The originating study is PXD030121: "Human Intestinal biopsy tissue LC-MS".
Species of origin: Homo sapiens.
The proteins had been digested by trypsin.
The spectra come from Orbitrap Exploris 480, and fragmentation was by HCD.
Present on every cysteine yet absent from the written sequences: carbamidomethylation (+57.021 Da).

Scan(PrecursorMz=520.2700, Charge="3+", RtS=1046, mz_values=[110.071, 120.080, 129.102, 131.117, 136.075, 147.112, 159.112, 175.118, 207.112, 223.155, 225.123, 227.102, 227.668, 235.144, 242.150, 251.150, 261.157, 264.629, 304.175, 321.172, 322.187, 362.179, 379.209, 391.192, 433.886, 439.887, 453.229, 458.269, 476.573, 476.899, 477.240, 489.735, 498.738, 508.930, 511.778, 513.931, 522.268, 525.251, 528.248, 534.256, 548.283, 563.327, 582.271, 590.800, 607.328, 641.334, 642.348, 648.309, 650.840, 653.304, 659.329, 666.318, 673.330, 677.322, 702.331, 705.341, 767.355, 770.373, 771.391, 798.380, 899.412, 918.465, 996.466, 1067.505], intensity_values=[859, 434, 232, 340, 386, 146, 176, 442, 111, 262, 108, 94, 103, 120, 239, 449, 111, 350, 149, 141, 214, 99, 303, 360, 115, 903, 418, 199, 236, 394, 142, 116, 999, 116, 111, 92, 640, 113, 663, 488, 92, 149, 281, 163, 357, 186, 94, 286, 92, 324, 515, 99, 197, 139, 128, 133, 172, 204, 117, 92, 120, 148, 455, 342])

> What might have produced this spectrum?
1) LQHLAPEELHTDR	almost certain

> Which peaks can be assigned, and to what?
498.738 = y8^2, 439.887 = y11^3, 110.071 = immonium H, 528.248 = y4, 659.329 = y11^2, 534.256 = y9^2, 996.466 = y8, 251.150 = internal HL, 175.118 = y1, 391.192 = y3, 264.629 = y4^2, 1067.505 = y9, 379.209 = b3, 223.155 = internal HL-CO, 242.150 = b2, 322.187 = internal HLA, 770.373 = y6, 641.334 = y5, 590.800 = y10^2, 563.327 = b5, 918.465 = b8, 321.172 = y5^2, 899.412 = y7, 489.735 = y8-H2O^2, 525.251 = y9-H2O^2, 225.123 = b2-NH3, 362.179 = b3-NH3, 227.102 = internal PE
Looks chimeric with: EVHTQAENAEFMR/3 at m/z 521.24, with 453.229 = y3, 582.271 = y4, 653.304 = y5, 666.318 = b6